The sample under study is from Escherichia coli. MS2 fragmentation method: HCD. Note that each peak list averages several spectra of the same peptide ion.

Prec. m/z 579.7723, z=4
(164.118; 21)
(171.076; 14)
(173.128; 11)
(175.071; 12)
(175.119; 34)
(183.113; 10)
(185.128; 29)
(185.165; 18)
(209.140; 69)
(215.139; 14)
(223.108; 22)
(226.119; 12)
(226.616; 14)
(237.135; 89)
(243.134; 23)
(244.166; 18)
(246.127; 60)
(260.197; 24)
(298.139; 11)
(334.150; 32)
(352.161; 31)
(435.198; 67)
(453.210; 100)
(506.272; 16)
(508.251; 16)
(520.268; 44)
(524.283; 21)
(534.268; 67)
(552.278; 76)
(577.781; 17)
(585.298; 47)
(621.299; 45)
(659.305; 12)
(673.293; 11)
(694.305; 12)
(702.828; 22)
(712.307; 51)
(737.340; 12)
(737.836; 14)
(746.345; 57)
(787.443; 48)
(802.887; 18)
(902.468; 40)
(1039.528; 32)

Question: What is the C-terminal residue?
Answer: Lysine, written K.

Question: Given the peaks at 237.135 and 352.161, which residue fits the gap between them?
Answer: The gap amounts to 115.026; the matching residue is aspartate (D) at residue mass 115.027.

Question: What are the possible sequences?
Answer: HVDTVC(+57.02)ISSYDHDNQRELK, probability 99%

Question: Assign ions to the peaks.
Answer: 260.197 -> y2, 787.443 -> y6, 902.468 -> y7, 1039.528 -> y8, 520.268 -> y8(2+), 577.781 -> y9(2+), 702.828 -> y11(2+), 746.345 -> y12(2+), 802.887 -> y13(2+), 237.135 -> b2, 352.161 -> b3, 453.210 -> b4, 552.278 -> b5, 712.307 -> b6, 737.340 -> y12-18(2+), 737.836 -> y12-17(2+), 334.150 -> b3-18, 435.198 -> b4-18, 534.268 -> b5-18, 209.140 -> a2, 524.283 -> a5, 175.071 -> int. SS, 215.139 -> int. EL-28, 243.134 -> int. EL

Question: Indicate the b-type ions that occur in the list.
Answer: b2, b3, b4, b5 and b6.